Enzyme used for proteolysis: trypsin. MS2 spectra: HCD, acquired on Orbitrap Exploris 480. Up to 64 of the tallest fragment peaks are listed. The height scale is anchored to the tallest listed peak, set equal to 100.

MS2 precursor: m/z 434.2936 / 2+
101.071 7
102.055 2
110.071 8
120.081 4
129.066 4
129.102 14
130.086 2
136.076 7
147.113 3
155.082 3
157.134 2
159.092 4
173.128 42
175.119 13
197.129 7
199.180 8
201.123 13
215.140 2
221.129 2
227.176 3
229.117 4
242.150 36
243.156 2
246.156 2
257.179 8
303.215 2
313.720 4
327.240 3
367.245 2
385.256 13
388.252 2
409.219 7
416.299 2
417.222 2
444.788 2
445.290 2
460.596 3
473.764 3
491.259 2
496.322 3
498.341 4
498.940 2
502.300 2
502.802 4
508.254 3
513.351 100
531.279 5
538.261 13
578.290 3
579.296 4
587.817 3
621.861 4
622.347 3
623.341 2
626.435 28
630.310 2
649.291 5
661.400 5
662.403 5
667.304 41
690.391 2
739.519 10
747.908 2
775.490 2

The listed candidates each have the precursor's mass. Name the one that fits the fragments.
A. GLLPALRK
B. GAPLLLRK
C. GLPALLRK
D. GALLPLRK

D = GALLPLRK. Matched b and y ions: 3 for A, 5 for B, 3 for C and 10 for D.

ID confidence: confident
Fragment annotation:
101.071  a2
129.066  b2
129.102  y1-H2O
130.086  y1-NH3
147.113  y1
199.180  internal LL-CO
227.176  internal LL
242.150  b3
257.179  y4(2+)
303.215  y2
313.720  y5(2+)
367.245  internal PLR
416.299  y3
496.322  y4-NH3
513.351  y4
626.435  y5
739.519  y6